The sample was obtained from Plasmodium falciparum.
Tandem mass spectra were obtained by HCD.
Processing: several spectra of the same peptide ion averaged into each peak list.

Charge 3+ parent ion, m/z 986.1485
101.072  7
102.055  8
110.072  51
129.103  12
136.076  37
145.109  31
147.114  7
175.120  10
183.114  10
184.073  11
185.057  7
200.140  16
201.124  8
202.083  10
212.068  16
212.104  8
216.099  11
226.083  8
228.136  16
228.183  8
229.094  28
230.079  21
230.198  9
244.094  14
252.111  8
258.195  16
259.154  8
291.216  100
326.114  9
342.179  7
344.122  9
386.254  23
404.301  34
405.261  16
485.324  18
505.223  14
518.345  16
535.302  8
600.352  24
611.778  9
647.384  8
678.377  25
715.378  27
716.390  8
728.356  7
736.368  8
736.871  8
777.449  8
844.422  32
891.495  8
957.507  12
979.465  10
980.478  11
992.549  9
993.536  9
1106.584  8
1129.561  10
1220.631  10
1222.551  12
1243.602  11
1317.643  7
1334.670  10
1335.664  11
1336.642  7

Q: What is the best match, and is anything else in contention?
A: {"(itraq4)-LQVDDELGDNIEHNNNTNVC(cam)NLK(itraq4)": "99%"}

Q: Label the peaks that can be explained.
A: 291.22 -> y1+, 110.07 -> immonium H, 404.30 -> y2+, 844.42 -> b6+, 145.11 -> tag ion, 229.09 -> int NN, 715.38 -> b5+, 678.38 -> y4+, 600.35 -> b4+, 386.25 -> b2+, 230.08 -> int DN, 485.32 -> b3+, 228.14 -> int QV, 258.20 -> b1+, 200.14 -> int QV-CO, 518.35 -> y3+, 957.51 -> b7+, 980.48 -> parent-NH3+++, 216.10 -> int NT, 1335.66 -> y10+ isotope, 1243.60 -> b10+, 1129.56 -> b9+, 202.08 -> int DN-CO, 1220.63 -> y9+, 1334.67 -> y10+, 230.20 -> a1+, 736.87 -> y11++ isotope, 1106.58 -> y8+, 891.50 -> y6+, 777.45 -> y5+, 252.11 -> int HN, 102.06 -> immonium E, 736.37 -> y11++, 716.39 -> b5+ isotope, 101.07 -> immonium Q, 1317.64 -> y10-NH3+

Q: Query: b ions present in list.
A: b1, b2, b3, b4, b5, b6, b7, b9 and b10.

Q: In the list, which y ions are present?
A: y1, y2, y3, y4, y5, y6, y8, y9, y10 and y11.

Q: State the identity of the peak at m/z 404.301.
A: Ion: y2+. m/z: 404.301. Corresponds to the last 2 residues (LK), charge 1+.